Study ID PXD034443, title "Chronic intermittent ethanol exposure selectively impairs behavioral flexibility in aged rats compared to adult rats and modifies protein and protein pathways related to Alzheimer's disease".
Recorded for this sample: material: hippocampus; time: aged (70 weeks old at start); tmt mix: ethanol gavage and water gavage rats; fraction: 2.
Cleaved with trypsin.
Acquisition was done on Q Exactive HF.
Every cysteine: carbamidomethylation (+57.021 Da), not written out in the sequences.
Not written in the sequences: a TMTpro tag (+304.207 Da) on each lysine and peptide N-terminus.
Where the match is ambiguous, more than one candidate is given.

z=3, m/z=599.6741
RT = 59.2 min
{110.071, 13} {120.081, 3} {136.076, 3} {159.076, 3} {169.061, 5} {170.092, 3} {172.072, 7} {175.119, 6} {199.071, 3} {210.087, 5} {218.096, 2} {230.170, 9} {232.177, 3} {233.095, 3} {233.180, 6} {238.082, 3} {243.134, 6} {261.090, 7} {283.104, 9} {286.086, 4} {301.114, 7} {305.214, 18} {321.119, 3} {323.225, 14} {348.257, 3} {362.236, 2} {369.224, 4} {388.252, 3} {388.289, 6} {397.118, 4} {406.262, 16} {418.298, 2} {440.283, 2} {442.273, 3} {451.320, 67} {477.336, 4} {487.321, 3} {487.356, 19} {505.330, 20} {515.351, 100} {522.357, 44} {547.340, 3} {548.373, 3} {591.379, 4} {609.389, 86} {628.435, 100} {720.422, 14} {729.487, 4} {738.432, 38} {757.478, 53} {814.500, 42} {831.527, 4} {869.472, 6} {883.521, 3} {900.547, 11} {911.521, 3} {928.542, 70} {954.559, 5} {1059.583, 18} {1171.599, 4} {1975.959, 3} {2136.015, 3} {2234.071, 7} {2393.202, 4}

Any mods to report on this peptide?
No, none.

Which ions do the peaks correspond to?
515.351 b2, 628.435 b3, 609.389 y3, 928.542 b6, 451.320 y1, 757.478 b4, 522.357 y2, 814.500 b5, 738.432 y4, 505.330 y2-NH3, 487.356 a2, 1059.583 b7, 305.214 cleaved tag, 720.422 y4-H2O, 900.547 a6, 283.104 EGN-H2O internal, 172.072 GN internal, 261.090 ME internal, 301.114 EGN internal, 243.134 IE internal, 869.472 y5, 1171.599 b8-NH3, 591.379 y3-H2O, 729.487 a4, 233.095 ME-CO internal, 159.076 SA internal, 911.521 b6-NH3

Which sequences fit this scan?
PIIEGNMESAK
Confidence: near certain, 99%

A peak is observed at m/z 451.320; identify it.
The annotation at m/z 451.320 is y1, which stands for the last residue (K), charge 1+.

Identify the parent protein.
Contactin-1 (Cntn1, Q63198), residues 659 to 669.

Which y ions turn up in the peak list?
y1, y2, y3, y4 and y5.